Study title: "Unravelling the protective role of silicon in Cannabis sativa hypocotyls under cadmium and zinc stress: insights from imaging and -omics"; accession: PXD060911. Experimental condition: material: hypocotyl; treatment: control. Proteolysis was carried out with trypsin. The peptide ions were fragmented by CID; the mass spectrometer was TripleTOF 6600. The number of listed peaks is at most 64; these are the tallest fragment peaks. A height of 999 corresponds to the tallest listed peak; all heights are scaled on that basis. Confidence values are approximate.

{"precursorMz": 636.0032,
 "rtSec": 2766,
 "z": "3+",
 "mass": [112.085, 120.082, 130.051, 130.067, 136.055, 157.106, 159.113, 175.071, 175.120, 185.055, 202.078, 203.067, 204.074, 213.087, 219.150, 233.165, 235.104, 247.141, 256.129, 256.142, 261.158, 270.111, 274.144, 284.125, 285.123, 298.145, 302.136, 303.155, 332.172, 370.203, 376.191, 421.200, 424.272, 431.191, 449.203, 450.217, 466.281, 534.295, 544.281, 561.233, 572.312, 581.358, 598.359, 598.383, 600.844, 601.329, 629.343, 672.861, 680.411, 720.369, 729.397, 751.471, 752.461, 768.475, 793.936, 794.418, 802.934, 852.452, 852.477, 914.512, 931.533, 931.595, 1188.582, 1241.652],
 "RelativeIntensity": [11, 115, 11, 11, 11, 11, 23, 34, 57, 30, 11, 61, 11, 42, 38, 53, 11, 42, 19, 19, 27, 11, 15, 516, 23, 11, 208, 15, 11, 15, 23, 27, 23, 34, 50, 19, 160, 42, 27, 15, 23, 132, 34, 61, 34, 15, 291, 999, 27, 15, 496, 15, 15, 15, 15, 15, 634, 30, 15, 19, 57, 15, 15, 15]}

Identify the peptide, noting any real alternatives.
DSVFLSGGPDYAVPLGRR 99%

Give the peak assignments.
672.861 y13++, 802.934 y15++, 284.125 b3-H2O, 729.397 y14++, 629.343 y12++, 302.136 b3, 466.281 y8++, 581.358 y5-NH3, 120.082 immonium F, 203.067 b2, 598.383 y5, 175.120 y1, 931.533 y8, 233.165 int. FL-CO, 449.203 b4, 213.087 int. PD, 247.141 int. VF, 219.150 int. VF-CO, 175.071 a2, 431.191 b4-H2O, 600.844 y11++, 185.055 b2-H2O, 261.158 int. FL, 544.281 b5-H2O, 680.411 y6-NH3, 285.123 b3-H2O 13C, 424.272 int. PLGR, 572.312 y10++, 914.512 y8-NH3, 274.144 a3, 751.471 y7-NH3, 768.475 y7, 793.936 y15-H2O++, 794.418 y15-NH3++, 852.477 y16++, 112.085 immonium R-NH3, 157.106 y1-H2O, 204.074 b2 13C, 270.111 int. GPD

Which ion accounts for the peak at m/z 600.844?
m/z: 600.844 | Ion: y11++ | Description: the last 11 residues (GPDYAVPLGRR), charge 2+

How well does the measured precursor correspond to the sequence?
Taking 635.9988 as the calculated m/z, the error equals +7.0 ppm.